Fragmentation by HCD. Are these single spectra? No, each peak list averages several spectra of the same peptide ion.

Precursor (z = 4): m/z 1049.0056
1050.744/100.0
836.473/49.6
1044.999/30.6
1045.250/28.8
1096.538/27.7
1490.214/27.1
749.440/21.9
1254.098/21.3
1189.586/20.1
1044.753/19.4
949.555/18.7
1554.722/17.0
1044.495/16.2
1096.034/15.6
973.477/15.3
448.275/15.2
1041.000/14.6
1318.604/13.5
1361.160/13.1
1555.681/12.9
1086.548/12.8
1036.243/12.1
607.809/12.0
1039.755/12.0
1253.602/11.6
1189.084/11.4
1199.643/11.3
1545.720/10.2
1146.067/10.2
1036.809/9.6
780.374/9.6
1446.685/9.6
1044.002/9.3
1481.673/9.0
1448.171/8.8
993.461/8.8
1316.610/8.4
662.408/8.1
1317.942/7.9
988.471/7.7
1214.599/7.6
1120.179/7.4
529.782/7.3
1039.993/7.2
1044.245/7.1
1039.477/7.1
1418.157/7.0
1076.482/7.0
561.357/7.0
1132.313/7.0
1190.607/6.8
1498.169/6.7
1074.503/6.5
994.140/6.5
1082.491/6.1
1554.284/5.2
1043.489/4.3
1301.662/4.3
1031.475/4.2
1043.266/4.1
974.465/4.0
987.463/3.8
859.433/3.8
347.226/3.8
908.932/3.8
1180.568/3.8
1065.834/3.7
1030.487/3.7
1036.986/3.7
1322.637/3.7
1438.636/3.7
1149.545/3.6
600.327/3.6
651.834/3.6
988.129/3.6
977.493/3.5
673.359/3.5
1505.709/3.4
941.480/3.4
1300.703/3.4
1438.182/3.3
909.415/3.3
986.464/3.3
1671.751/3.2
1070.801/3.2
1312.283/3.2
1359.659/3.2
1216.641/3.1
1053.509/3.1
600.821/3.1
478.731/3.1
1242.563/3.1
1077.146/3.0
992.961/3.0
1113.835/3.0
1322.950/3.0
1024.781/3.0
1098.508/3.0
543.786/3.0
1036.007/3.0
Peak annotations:
347.226,y3
448.275,y4
561.357,y5
662.408,y6
749.440,y7
836.473,y8
949.555,y9
1199.643,y11
600.327,y11++
1300.703,y12
859.433,y16++
1096.034,y20++
1189.084,y22++
1253.602,y23++
1361.160,y25++
1418.157,y26++
1446.685,y27++
1490.214,y28++
1322.637,y36+++
673.359,b5
973.477,b8
1086.548,b9
543.786,b9++
1214.599,b10
607.809,b10++
1301.662,b11
780.374,b14++
908.932,b16++
1036.986,y19-NH3++
1180.568,y22-NH3++
1481.673,y28-NH3++
1545.720,y29-NH3++
478.731,b8-NH3++
992.961,b18-H2O++
993.461,b18-NH3++
1043.489,b19-H2O++
1044.002,b19-NH3++
1438.182,b26-H2O++
1438.636,b26-NH3++
1044.495,prec-H2O++++
1044.753,prec-NH3++++
600.821,y11++ iso1
974.465,b8 iso1
1044.999,prec-NH3++++ iso1
1045.250,prec-NH3++++ iso2
1096.538,y20++ iso1
1189.586,y22++ iso1
1254.098,y23++ iso1
1322.950,y36+++ iso1
Best candidate: VQW(+15.99)K(+15.99)VDNALQSGNSQESVTEQDSKDSTYSLSSTLTLSK
Confidence: almost certain, 99%
Modified residues: oxidation on W3 and oxidation on K4; Formula: C175H282N48O71; Calculated mass: 4191.9932 Da; Share of listed intensity explained: 58%